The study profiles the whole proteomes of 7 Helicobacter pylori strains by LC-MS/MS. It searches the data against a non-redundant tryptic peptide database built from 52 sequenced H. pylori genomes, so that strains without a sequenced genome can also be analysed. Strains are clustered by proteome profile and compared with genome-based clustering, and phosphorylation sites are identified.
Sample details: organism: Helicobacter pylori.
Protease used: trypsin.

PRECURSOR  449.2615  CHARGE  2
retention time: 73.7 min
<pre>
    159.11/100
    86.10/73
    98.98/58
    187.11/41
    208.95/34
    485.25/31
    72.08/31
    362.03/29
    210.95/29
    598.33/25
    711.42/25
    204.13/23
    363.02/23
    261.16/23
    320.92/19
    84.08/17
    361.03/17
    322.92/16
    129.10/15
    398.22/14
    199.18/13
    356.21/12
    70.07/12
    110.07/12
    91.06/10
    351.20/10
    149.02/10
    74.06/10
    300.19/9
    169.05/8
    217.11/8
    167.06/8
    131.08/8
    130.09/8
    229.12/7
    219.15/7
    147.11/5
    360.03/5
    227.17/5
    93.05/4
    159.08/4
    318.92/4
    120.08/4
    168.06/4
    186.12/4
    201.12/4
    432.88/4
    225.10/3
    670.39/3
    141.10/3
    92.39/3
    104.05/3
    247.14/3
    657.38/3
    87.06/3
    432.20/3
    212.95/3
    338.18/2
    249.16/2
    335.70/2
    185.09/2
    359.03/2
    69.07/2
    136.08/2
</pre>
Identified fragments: 72.08 = Imm-V | 84.08 = Imm-K-NH3 | 86.10 = Imm-L/I | 110.07 = Imm-H | 129.10 = y1-H2O | 130.09 = y1-NH3 | 147.11 = y1 | 159.11 = a2 | 186.12 = y2-H2O | 187.11 = b2 | 199.18 = internal II-CO | 201.12 = internal IS | 204.13 = y2 | 227.17 = internal II | 300.19 = b3 | 356.21 = y6++ | 398.22 = y3 | 485.25 = y4 | 598.33 = y5 | 711.42 = y6
Putative peptide: SVIISH[+57.0215]GK
Chance of being right: 0.75
Not ruled out: something unlisted (confidence 0.25)
Observed mass: 896.508 Da